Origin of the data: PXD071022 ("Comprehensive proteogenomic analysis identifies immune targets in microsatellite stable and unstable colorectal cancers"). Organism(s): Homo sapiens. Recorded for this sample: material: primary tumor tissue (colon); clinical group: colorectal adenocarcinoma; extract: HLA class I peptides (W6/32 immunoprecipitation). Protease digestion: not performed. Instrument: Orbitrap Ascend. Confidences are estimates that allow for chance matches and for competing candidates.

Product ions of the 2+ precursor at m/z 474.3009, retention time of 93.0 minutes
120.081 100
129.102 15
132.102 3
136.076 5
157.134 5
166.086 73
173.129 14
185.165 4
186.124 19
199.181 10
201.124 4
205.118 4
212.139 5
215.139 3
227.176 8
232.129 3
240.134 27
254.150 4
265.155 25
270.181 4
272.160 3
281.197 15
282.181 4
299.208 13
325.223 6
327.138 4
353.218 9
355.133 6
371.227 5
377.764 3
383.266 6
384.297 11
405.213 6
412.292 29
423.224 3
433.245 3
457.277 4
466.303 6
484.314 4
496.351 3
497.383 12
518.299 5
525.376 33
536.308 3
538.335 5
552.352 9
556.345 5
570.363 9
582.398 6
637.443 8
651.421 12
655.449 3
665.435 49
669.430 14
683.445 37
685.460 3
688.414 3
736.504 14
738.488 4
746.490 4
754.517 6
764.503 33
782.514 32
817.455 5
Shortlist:
1. GKLLIGTVF [50%]
2. GKILIGTVF [50%]
Precursor neutral mass: 946.587 Da
Labelled peaks (first sequence): 120.081 is F immonium | 166.086 is y1 | 173.129 is int(TV-CO) | 186.124 is b2 | 199.181 is int(LL-CO) | 201.124 is int(TV) | 227.176 is int(LL) | 254.150 is int(IGT-H2O) | 265.155 is y2 | 272.160 is int(IGT) | 281.197 is b3-H2O | 282.181 is b3-NH3 | 299.208 is b3 | 371.227 is int(IGTV) | 384.297 is a4 | 405.213 is y4-H2O | 412.292 is b4 | 423.224 is y4 | 497.383 is a5 | 518.299 is y5-H2O | 525.376 is b5 | 536.308 is y5 | 582.398 is b6 | 655.449 is a7 | 665.435 is b7-H2O | 683.445 is b7 | 754.517 is a8 | 764.503 is b8-H2O | 782.514 is b8